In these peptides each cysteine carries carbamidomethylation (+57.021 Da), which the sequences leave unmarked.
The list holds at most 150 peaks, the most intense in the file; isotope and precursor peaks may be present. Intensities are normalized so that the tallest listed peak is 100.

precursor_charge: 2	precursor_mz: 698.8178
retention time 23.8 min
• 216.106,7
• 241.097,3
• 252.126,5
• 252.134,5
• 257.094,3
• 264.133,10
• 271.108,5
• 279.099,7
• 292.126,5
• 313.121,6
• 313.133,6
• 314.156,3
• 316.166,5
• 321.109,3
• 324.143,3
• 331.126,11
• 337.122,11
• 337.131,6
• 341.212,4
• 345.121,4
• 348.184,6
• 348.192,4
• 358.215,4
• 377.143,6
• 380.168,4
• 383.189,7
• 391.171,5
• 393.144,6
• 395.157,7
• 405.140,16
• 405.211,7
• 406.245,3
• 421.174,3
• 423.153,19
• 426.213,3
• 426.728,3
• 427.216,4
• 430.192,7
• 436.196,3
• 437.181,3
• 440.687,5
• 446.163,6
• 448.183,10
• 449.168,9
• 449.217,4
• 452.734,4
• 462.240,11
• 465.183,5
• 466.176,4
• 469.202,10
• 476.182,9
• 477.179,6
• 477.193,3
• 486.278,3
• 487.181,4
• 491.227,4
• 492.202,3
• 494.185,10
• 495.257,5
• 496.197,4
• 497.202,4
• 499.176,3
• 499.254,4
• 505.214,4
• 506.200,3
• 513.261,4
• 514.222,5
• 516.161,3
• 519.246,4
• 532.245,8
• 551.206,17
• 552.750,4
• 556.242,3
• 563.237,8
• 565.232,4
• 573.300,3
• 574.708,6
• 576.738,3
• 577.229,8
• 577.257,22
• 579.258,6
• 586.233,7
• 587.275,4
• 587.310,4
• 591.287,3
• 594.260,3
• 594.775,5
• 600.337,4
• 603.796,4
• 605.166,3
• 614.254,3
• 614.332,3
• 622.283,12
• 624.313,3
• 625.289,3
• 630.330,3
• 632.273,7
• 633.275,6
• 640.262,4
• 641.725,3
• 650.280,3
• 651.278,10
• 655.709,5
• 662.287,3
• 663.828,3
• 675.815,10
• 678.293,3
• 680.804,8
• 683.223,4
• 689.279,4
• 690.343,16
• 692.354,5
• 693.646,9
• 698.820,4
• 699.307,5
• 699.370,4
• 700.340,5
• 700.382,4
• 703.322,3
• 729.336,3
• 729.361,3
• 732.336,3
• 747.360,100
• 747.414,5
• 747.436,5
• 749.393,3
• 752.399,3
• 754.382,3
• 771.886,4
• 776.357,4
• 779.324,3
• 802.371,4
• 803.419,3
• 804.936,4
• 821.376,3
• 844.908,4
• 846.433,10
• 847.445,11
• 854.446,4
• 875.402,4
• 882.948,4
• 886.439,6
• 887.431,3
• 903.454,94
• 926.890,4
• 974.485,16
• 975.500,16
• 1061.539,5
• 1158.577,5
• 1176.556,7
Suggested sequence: GYDSAGVGIDGGNSK (confident)
PTMs: none
Theoretical neutral mass: 1395.6266 Da
Precursor error: -4.0 ppm
Intensity explained: 43%
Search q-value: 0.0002
Order not shown by the fragments: G1-Y2, N13-K15
Peak identities: 279.099 [int. YD], 331.126 [int. DSAG], 348.184 [y3], 395.157 [a4], 405.140 [b4-H2O], 405.211 [y4], 423.153 [b4], 462.240 [y5], 476.182 [b5-H2O], 494.185 [b5], 551.206 [b6], 577.257 [y6], 622.283 [a7], 632.273 [b7-H2O], 650.280 [b7], 689.279 [b8-H2O], 690.343 [y7], 698.820 [precursor^2], 729.361 [y8-H2O], 747.360 [y8], 802.371 [b9-H2O], 846.433 [y9], 886.439 [y10-NH3], 903.454 [y10], 974.485 [y11], 1061.539 [y12], 1176.556 [y13]

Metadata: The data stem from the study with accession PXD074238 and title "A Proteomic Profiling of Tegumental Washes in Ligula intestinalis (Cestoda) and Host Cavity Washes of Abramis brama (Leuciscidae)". Recorded for this sample: extract: PBS wash with protease inhibitors. Cleaved with trypsin. The mass spectrometer was timsTOF Pro.